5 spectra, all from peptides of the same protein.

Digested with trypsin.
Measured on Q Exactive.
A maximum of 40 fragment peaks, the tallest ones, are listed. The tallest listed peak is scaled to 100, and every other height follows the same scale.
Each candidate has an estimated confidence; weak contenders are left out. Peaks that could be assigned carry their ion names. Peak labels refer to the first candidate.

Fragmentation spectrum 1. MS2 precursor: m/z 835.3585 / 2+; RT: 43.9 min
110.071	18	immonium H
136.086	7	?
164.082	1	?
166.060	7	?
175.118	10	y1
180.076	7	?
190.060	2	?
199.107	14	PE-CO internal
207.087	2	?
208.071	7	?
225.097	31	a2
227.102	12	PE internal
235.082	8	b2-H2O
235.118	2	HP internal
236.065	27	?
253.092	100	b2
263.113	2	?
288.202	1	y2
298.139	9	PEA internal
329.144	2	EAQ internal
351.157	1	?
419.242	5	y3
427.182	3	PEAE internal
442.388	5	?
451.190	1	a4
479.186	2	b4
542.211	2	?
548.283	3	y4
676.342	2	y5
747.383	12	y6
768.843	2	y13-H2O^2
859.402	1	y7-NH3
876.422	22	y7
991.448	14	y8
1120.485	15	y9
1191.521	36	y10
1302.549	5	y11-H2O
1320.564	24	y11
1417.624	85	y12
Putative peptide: DHPEAEDEAQEMLR
Confidence: firm, 99%

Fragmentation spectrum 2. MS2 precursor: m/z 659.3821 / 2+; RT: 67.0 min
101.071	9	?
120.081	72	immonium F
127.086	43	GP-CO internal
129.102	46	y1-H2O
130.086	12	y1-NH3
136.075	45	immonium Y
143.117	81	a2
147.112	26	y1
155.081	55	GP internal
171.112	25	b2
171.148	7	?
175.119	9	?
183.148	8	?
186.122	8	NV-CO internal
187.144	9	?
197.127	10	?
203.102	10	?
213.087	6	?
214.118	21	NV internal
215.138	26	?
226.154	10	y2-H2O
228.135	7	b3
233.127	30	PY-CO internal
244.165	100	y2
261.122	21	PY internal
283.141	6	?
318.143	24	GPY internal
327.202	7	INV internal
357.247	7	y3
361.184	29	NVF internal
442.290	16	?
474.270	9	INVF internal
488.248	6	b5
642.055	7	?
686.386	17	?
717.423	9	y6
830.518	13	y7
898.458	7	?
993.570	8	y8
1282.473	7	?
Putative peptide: AVGPYINVFLPK
Confidence: firm, 99%

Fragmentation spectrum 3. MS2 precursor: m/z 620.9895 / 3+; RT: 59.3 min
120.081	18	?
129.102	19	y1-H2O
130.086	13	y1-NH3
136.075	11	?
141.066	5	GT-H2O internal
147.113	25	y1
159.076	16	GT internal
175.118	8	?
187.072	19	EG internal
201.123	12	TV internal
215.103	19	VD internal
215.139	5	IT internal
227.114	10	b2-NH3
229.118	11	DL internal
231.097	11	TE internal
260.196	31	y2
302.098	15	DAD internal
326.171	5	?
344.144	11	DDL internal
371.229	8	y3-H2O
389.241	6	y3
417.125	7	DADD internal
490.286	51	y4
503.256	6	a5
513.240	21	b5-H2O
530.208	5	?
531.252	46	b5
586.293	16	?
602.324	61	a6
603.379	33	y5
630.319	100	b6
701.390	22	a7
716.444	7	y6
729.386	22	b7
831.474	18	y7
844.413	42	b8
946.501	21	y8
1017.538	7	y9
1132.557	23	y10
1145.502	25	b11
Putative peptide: SREGTVVDADDLITELK
Confidence: firm, 99%

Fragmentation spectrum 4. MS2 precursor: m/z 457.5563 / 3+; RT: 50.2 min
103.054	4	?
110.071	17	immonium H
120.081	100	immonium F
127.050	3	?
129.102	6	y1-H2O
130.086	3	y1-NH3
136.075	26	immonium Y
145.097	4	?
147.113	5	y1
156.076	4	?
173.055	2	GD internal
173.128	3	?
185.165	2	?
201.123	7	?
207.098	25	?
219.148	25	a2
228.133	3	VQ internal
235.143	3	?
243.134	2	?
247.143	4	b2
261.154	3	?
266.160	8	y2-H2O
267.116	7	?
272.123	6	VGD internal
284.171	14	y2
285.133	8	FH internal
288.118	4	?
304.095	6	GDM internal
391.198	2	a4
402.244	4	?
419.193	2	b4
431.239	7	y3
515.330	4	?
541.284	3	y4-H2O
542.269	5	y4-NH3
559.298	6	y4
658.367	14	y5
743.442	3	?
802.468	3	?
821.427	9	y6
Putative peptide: FVGDMYVQFHK
Confidence: firm, 99%

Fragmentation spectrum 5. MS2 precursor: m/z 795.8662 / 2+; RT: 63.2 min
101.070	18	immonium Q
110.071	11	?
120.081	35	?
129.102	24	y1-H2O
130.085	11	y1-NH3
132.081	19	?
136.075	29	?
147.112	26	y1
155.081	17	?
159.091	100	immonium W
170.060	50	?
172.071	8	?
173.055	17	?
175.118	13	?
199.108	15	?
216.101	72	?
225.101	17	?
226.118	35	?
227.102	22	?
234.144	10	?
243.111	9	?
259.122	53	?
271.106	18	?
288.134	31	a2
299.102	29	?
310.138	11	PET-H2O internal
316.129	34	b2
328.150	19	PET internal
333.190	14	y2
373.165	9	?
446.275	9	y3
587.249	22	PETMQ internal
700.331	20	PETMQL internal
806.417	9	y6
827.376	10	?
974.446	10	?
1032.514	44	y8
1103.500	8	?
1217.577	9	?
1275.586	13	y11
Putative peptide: WEAGDPETMQLWK
Confidence: firm, 99%

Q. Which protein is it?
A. Arginine--tRNA ligase (argS, A0AA87TEW0, Treponema medium).

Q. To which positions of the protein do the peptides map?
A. AVGPYINVFLPK (85-96), FVGDMYVQFHK (202-212), DHPEAEDEAQEMLR (216-229), WEAGDPETMQLWK (231-243), SREGTVVDADDLITELK (388-404).

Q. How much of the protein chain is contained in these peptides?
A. Out of 587 residues, 67; that is 11%.